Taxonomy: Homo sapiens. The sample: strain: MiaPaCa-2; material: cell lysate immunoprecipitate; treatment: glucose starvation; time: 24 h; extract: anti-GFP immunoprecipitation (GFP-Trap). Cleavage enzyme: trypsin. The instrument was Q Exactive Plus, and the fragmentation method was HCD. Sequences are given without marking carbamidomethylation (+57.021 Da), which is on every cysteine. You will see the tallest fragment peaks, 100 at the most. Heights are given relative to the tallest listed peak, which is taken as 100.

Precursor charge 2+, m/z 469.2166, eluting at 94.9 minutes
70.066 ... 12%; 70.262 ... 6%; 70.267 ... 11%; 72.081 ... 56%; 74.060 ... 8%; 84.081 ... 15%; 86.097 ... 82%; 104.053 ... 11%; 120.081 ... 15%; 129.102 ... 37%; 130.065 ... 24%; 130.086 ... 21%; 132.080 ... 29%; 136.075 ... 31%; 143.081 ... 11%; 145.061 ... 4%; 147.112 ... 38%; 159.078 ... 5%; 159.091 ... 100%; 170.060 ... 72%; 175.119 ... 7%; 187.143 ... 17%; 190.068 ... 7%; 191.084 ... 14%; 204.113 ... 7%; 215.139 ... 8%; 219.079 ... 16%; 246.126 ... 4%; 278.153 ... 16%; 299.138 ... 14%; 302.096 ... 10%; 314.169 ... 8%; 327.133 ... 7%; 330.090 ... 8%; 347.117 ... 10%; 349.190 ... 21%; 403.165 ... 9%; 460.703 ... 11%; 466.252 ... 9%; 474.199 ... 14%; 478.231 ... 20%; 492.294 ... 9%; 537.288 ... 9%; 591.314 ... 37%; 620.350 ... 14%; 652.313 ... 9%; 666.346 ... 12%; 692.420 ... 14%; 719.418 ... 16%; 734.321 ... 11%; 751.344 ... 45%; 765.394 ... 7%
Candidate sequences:
#1 WCIEAMK (0.99)
Mods: only the fixed ones
Calculated mass: 936.4197 Da
Precursor mass error: -1.2 ppm
Backbone bonds with an ion: 6 of 6
Source protein: Amyloid protein-binding protein 2 (APPBP2, Q92624)
Position in protein: 228-234
Precursor neutral mass: 936.419 Da
Fragment annotation:
84.081 → immonium K-NH3
86.097 → immonium L/I
104.053 → immonium M
129.102 → y1-H2O
130.086 → y1-NH3
147.112 → y1
159.091 → immonium W
278.153 → y2
314.169 → int(IEA)
347.117 → b2
349.190 → y3
403.165 → int(CIE)
460.703 → prec-NH3++
474.199 → int(CIEA)
478.231 → y4
591.314 → y5
734.321 → y6-NH3
751.344 → y6